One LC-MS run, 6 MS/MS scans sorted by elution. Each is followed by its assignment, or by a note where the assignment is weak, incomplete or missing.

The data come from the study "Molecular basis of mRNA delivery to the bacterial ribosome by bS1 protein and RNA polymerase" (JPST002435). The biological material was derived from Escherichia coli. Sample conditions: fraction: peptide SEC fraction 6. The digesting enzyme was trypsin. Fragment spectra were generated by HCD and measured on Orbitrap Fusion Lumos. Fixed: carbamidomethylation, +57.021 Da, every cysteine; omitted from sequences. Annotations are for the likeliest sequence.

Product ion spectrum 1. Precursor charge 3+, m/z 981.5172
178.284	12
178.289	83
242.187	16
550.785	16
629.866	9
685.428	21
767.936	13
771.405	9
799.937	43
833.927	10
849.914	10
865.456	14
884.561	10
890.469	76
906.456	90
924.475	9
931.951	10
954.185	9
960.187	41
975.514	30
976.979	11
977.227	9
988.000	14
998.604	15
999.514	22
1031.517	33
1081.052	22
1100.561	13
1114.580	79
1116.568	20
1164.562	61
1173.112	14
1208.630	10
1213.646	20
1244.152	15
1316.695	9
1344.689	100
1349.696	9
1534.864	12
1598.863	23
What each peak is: y(7) = 685.43, y(9) +AK = 884.56, y(10) +N = 998.60, y(12)^2+ +M[Oxidation]I = 629.87, y(15) +PQD = 1598.86, y(15)^2+ = 799.94, y(16)^2+ +M = 865.46, b(7) = 771.41, b(9) +LD = 999.51, b(10) +T = 1100.56, b(10)^2+ = 550.79, b(11) +L = 1213.65, b(12) +M = 1344.69, y(15)-CH4SO = 1534.86, y(15)-CH4SO^2+ = 767.94, a(12) = 1316.70, p-CH4SO^3+ = 960.19, p-H2O^3+ = 975.51
Putative peptide: ERLSLGDLDTLMPQDM[Oxidation]INAKPISAAVK 0.90
Modifications: oxidation on M16
Cleavages seen: 9 of 26
Source protein: DNA-directed RNA polymerase subunit beta (rpoB, P0A8V4)
Taxon: Escherichia coli

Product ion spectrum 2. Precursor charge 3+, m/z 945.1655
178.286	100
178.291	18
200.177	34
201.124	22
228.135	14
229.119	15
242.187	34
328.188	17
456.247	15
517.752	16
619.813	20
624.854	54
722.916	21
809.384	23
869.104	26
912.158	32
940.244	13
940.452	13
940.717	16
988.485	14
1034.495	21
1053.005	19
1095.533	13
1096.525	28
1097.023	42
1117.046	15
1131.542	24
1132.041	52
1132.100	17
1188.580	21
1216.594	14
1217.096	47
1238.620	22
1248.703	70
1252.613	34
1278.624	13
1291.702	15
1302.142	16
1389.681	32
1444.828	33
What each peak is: y(11) = 1248.70, y(11)^2+ = 624.85, y(13) +PV = 1444.83, y(13)^2+ = 722.92, y(20)^2+ = 1132.10, b(2) +LK = 242.19, b(12) = 1389.68, internal NDLL = 456.25
Putative peptide: LKAEEGIWM[Oxidation]TDVPVPELGHNDLLIK 0.60 / another sequence or form 0.40

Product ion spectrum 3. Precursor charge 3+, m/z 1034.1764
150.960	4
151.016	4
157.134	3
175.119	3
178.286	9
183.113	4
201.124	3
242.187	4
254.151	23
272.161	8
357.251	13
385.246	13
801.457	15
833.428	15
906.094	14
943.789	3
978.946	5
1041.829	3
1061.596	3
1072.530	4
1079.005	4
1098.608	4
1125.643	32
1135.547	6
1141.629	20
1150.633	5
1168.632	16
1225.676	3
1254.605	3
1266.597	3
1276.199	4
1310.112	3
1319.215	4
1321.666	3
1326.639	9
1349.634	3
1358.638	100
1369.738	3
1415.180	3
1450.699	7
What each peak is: y(1) +R = 175.12, y(11) = 1321.67, y(17)^2+ = 978.95, y(19)^2+ +TV = 1079.01, y(20)^2+ +I = 1135.55, y(22)^2+ +DF = 1266.60, y(23)^2+ +S = 1310.11, y(24)^2+ +P = 1358.64, y(25)^2+ +I = 1415.18, y(25)^3+ = 943.79, y(26)^2+ +A = 1450.70, b(2) +VT = 201.12, b(3) +A = 272.16, b(4) +I = 385.25, y(24)-CH4SO^2+ = 1326.64, y(24)-H2O^2+ = 1349.63, b(2)-H2O = 183.11, b(3)-H2O = 254.15, a(4) = 357.25
Putative peptide: VTAIPSDFITVASTESCPFAIM[Oxidation]ANEEKR 0.90
Modifications: oxidation on M22
Cleavages seen: 10 of 27
Source protein: GMP synthase [glutamine-hydrolyzing] (guaA, P04079)
Taxon: Escherichia coli

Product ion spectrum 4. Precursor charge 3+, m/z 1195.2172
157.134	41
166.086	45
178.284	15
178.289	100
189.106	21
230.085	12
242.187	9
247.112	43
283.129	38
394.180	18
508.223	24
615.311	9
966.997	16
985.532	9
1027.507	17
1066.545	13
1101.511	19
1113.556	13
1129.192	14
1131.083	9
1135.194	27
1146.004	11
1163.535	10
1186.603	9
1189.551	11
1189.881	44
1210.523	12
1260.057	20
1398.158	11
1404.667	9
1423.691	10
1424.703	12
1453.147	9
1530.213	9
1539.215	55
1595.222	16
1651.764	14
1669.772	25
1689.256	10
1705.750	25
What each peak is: -
Putative peptide: unidentified

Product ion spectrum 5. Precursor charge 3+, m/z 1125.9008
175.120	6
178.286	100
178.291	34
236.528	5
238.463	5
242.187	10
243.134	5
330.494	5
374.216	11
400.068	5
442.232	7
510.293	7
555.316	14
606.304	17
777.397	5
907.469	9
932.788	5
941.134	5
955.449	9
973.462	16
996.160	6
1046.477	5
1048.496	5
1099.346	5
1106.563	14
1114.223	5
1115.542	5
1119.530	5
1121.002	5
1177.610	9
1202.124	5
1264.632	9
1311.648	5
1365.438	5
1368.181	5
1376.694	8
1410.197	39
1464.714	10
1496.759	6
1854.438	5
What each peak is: y(1) +R = 175.12, y(3) +QA = 374.22, y(5) +TM = 606.30, y(8) +STI = 907.47, y(10) +AQ = 1106.56, y(11) +A = 1177.61, y(12) +S = 1264.63, y(14) +AE = 1464.71, y(24)^2+ = 1202.12, b(9) = 973.46, b(9)-H2O = 955.45, internal PVALE = 510.29
Putative peptide: QSSEQNLSVPVALEAASSIAESAAQSTITMQAR 0.90
Modifications: none
Cleavages seen: 9 of 32
Source protein: PEP-dependent dihydroxyacetone kinase, ADP-binding subunit DhaL (dhaL, P76014)
Taxon: Escherichia coli

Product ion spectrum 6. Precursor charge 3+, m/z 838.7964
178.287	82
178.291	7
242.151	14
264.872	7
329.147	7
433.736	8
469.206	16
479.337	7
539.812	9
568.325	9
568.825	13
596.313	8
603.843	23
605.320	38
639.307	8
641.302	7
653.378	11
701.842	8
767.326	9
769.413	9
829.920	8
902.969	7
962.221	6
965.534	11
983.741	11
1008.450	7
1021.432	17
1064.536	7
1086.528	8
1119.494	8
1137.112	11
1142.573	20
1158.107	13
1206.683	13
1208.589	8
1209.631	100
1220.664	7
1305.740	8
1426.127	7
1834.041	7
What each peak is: -
Putative peptide: unidentified